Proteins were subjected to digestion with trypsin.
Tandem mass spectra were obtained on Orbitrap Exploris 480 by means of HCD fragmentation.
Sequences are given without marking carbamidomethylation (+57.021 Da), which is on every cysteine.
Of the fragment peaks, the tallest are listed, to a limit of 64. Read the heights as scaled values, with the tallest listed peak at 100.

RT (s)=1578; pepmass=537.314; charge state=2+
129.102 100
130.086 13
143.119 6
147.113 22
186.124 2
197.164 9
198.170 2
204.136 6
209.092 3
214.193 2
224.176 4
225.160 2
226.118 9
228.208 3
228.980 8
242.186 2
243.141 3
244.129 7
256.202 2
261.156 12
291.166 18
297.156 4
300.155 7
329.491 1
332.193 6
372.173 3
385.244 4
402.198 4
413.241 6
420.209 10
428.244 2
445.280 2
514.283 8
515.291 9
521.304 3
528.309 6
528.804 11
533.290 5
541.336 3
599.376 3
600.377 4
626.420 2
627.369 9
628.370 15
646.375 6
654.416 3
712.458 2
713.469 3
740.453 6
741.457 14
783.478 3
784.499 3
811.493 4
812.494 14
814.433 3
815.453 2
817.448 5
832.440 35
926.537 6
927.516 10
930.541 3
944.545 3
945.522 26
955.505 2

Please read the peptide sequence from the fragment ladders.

The precursor is at m/z 537.314, its charge is 2+, and its neutral mass is 1072.613 Da.

y ladder (C-terminus first), start = water + proton (19.018):
y1 147.113: +128.095 = K
y2 204.136: +57.023 = G
y3 291.166: +87.030 = S
y4 420.209: +129.043 = E
y5 533.290: +113.081 = L/I
y6 646.375: +113.085 = L/I
y(n) 832.440: +186.065 = tentatively W, or A + D, or E + G, order unknown
y(n) 945.522: +113.082 = L/I
MH+ exceeds the last y ion by 128.10, corresponding to K

b ions: N-terminus first, starting mass one proton (1.007):
b2 242.186: +241.179 = tentatively K + L/I, order unknown
b4 428.244: +186.058 = tentatively A + D, or E + G, order unknown
b5 541.336: +113.092 = L/I
b6 654.416: +113.080 = L/I
b(n) 927.516: +273.100 = tentatively C(+57.02) + L/I, or S + W, order unknown
What is left from the last b ion to MH+ less water: 128.09 = K

Result: KL[186.058]LLESGK, incomplete where a mass is shown. Mass does not tell L from I, so L stands for either.

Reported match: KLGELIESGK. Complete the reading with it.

186.058 = GE (calculated 186.064)
Its calculated mass is 1072.613 Da, and the precursor gives 1072.613.

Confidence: 99%
What each peak is: 129.102 y(1)-H2O, 130.086 y(1)-NH3, 147.113 y(1), 186.124 y(2)-H2O, 204.136 y(2), 214.193 a(2), 224.176 b(2)-H2O, 225.160 b(2)-NH3, 242.186 b(2), 291.166 y(3), 300.155 int(LGE), 402.198 y(4)-H2O, 413.241 int(LGEL), 420.209 y(4), 428.244 b(4), 528.309 prec-H2O^2, 528.804 prec-NH3^2, 533.290 y(5), 541.336 b(5), 626.420 a(6), 628.370 y(6)-H2O, 646.375 y(6), 654.416 b(6), 814.433 y(8)-H2O, 832.440 y(8), 927.516 b(9), 945.522 y(9)